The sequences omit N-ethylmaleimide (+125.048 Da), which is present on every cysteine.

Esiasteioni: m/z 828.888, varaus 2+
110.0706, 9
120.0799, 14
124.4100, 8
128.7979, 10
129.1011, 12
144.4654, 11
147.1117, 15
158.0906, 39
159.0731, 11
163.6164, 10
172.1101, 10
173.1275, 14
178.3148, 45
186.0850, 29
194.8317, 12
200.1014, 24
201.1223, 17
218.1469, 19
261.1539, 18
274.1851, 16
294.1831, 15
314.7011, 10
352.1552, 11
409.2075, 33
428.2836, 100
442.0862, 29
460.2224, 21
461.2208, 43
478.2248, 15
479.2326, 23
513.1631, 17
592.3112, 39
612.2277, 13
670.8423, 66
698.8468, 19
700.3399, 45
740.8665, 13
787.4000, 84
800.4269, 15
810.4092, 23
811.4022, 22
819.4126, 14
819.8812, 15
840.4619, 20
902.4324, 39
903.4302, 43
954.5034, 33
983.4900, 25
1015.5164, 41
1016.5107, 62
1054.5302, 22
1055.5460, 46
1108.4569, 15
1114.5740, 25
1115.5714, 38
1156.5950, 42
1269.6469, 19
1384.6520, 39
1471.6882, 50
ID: NASCTTNCLAPLAK 99%
Chemical formula: C69H113N19O24S2
Monoisotopic mass: 1655.7647 Da
Matched intensity: 30%
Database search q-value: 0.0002
Neutral mass: 1655.761 Da
Stretches of unproven order: N1-A2, C8-A10, P11-L12
Interpreted peaks: 428.2836 -> y4, 1471.6882 -> y12, 1055.5460 -> y9, 1156.5950 -> y10, 1384.6520 -> y11, 158.0906 -> a2, 954.5034 -> y8, 186.0850 -> b2, 840.4619 -> y7, 218.1469 -> y2, 201.1223 -> y2-NH3, 819.8812 -> parent-H2O^2, 147.1117 -> y1, 129.1011 -> y1-H2O

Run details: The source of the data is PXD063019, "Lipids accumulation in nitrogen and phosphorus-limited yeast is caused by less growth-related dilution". Organisms in this study: Yarrowia lipolytica and Rhodotorula toruloides. Sample conditions: strain: IFO0880; material: cells; method: label-free data-dependent acquisition, Orbitrap Fusion Lumos. Protein cleavage by trypsin. The technique used to fragment the peptides was HCD.